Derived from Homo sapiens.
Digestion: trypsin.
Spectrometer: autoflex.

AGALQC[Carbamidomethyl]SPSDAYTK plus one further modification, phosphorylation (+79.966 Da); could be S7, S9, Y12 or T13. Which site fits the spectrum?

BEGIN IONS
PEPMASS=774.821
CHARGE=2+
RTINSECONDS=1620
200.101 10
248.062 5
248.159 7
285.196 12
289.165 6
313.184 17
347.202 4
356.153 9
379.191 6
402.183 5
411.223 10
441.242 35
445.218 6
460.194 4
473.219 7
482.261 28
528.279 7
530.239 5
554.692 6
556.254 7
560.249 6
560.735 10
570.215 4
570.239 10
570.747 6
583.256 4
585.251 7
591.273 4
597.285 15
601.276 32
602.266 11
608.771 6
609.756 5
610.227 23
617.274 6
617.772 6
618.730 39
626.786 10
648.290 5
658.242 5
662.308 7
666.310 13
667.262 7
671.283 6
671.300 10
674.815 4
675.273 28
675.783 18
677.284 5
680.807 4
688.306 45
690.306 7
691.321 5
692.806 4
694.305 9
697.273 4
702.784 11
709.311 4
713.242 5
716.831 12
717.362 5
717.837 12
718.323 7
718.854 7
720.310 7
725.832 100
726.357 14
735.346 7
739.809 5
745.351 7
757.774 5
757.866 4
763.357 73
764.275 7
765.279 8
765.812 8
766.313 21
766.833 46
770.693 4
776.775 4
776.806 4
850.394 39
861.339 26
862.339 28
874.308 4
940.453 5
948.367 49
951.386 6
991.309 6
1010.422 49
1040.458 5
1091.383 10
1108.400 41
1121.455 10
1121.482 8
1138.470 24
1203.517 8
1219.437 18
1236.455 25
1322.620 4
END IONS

The modification resides on S9; written in full, AGALQC[Carbamidomethyl]SPS[Phospho]DAYTK. The observation of b7 at 688.306, y6 at 764.275 and y7 at 861.339 is consistent with S9 and inconsistent with S7. It is S9, and not Y12, that fits y3 at 411.223, y4 at 482.261 and y5 at 597.285. Putting the modification on S9 matches y3 at 411.223, y4 at 482.261 and y5 at 597.285; putting it on T13 does not.

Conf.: 0.99
Assignments: 725.832 p-98^2+; 763.357 y7-98; 948.367 y8; 1010.422 y9-98; 688.306 b7; 1108.400 y9; 618.730 y10^2+; 850.394 y8-98; 441.242 b5; 601.276 b6; 482.261 y4; 862.339 y7 isotope; 675.273 y11^2+; 861.339 y7; 1236.455 y10; 1138.470 y10-98; 766.313 p-17^2+; 1219.437 y10-17; 313.184 b4; 597.285 y5; 666.310 y6-98; 411.223 y3; 200.101 b3; 1091.383 y9-17; 765.812 p-18^2+; 1203.517 b12-98; 248.159 y2; 473.219 int(ALQC[Carbamidomethyl]); 690.306 y13-98^2+; 764.275 y6; 671.283 b7-17; 583.256 b6-18